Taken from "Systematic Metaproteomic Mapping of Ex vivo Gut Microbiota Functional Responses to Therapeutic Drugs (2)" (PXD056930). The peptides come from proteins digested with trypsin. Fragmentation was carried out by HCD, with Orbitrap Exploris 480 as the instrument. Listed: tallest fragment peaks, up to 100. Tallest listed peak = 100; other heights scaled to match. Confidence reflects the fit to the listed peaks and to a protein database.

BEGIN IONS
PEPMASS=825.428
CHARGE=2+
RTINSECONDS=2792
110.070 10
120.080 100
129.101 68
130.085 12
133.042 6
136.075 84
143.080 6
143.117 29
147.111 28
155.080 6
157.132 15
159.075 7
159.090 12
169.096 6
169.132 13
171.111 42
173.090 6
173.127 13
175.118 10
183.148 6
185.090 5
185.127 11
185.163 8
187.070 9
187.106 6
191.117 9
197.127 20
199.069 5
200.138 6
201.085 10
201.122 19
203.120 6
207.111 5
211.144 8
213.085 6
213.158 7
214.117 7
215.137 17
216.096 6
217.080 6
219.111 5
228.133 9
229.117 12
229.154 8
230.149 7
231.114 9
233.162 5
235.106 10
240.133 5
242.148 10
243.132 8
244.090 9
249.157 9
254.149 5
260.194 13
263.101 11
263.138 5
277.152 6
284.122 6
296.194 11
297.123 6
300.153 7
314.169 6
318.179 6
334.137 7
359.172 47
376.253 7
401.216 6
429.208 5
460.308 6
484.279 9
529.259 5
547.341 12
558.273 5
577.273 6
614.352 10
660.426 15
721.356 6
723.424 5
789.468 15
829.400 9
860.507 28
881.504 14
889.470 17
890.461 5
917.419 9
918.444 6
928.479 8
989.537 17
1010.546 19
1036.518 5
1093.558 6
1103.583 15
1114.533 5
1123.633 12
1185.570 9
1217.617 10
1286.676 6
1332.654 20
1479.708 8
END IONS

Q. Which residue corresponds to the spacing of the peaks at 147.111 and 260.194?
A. The gap comes to 113.083. The residue that fits is leucine or isoleucine (L/I), residue mass 113.084.

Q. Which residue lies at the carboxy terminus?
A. Lysine (K)

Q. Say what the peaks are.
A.
y1 147.111
y2 260.194
y4 460.308
y5 547.341
y6 660.426
y7 789.468
y8 860.507
y9 989.537
y10 1103.583
y11 1217.617
y12 1332.654
y13 1479.708
b2 171.111
b3 318.179
y1-H2O 129.101
y1-NH3 130.085
a2 143.117
int(AEL) 314.169
int(AFD) 334.137
immonium F 120.080

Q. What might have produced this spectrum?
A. VAFDNNEAELSSLLK 0.99

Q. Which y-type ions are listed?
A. y1, y2, y4, y5, y6, y7, y8, y9, y10, y11, y12 and y13.